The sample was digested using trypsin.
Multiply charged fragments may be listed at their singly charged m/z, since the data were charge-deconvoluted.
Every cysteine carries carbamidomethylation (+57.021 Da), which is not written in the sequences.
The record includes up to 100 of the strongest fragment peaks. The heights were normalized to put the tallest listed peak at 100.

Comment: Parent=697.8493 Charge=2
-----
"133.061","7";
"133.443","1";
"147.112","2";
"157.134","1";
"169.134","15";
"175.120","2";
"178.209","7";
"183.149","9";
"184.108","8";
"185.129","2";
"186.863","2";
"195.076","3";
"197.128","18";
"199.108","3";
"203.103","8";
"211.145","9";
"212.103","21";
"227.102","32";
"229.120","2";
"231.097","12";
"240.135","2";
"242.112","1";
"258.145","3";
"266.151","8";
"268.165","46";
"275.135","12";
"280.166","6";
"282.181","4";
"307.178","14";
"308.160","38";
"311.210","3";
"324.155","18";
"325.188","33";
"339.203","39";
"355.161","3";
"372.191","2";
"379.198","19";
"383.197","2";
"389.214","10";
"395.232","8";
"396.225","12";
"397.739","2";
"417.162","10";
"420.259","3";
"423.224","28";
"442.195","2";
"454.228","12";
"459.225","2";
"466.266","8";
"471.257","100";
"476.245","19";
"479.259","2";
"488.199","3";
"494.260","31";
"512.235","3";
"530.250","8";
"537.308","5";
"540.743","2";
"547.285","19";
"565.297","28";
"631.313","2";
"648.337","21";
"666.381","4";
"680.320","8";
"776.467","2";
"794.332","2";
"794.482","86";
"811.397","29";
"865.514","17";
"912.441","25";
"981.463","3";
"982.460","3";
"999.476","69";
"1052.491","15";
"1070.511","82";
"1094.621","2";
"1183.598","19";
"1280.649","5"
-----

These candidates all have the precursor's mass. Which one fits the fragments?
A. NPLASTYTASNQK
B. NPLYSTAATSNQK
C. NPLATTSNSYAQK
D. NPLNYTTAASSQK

The answer is A.

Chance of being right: 99%
Peak labels: y1 147.11, int. LA-CO 157.13, int. PL-CO 183.15, a2 184.11, int. LA 185.13, b2-NH3 195.08, int. PL 211.15, b2 212.10, y2-NH3 258.15, int. PLA 282.18, b3-H2O 307.18, b3-NH3 308.16, b3 325.19, y3-NH3 372.19, b4-NH3 379.20, y3 389.21, b4 396.23, y4-NH3 459.23, y4 476.25, y5 547.29, y6-NH3 631.31, y6 648.34, y7 811.40, y8 912.44, y9-H2O 981.46, y9-NH3 982.46, y9 999.48, y10-H2O 1052.49, y10 1070.51, y11 1183.60, y12 1280.65